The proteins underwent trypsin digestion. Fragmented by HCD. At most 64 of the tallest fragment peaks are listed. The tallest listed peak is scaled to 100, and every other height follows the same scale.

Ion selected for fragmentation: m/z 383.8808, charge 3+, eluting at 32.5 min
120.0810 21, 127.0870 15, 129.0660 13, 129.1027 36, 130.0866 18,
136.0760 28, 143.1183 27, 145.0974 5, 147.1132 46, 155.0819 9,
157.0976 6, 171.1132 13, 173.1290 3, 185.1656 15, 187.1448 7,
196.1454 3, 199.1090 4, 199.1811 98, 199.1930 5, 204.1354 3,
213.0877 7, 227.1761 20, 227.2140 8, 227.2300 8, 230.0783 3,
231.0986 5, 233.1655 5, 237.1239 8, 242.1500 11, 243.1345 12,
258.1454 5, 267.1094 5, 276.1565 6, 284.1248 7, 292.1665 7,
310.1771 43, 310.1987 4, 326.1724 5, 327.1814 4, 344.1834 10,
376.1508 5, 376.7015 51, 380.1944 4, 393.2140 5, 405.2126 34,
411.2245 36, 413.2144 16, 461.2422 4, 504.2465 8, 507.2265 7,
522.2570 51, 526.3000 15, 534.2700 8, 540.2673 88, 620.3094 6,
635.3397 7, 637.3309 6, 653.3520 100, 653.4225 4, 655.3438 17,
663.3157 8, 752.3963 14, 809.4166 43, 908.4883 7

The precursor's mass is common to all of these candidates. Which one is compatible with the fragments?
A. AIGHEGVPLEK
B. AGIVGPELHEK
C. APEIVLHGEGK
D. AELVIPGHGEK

B. Ion matches (b and y): 4 for A, 12 for B, 3 for C and 2 for D.

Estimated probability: 99%
Annotated peaks: 147.1132: y(1), 276.1565: y(2), 413.2144: y(3), 526.3000: y(4), 655.3438: y(5), 752.3963: y(6), 376.7015: y(6)^2, 809.4166: y(7), 405.2126: y(7)^2, 908.4883: y(8), 129.0660: b(2), 242.1500: b(3), 129.1027: y(1)-H2O, 130.0866: y(1)-NH3, 258.1454: y(2)-H2O, 637.3309: y(5)-H2O, 284.1248: int. GPE, 380.1944: int. ELH